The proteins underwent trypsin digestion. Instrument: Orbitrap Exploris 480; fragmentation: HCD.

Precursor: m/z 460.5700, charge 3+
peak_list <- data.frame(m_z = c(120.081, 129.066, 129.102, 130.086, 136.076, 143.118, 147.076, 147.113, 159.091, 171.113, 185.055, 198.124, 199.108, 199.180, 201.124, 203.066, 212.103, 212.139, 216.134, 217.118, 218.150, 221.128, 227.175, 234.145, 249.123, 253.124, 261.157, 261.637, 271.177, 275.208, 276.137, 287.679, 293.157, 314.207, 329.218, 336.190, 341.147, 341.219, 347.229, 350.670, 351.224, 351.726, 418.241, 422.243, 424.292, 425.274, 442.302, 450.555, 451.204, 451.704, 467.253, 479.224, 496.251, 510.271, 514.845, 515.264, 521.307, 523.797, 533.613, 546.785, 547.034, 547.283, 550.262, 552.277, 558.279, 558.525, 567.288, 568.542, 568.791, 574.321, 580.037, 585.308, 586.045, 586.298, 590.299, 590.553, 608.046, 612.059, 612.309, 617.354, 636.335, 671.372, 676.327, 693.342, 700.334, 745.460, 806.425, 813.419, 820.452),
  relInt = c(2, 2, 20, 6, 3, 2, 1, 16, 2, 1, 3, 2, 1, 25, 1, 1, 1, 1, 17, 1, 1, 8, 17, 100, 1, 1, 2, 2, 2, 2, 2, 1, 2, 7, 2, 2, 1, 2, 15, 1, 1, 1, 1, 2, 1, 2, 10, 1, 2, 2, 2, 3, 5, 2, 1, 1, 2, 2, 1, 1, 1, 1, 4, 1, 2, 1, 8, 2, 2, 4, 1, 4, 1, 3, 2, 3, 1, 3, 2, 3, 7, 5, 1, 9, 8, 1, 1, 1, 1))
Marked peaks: y1 = 147.113; y2 = 275.208; y3 = 422.243; y4 = 585.308; y4++ = 293.157; y5 = 700.334; y5++ = 350.670; y6 = 813.419; b2 = 171.113; b5 = 496.251; b6 = 567.288; y1-H2O = 129.102; y1-NH3 = 130.086; y4-CH4SO = 521.307; y4-CH4SO++ = 261.157; y5-CH4SO = 636.335; y7-CH4SO = 820.452; b5-NH3 = 479.224; b6-NH3 = 550.262; a2 = 143.118; imm Y = 136.076
Proposed peptide: GIT(-h2o)QNALDYM(ox)KK
Posterior probability: 0.85
Other candidates: none
Elemental formula: C60H98N16O19S
Matched intensity: 24%
Neutral mass: 1378.688 Da
Order not shown by the fragments: G1-I2, T3-N5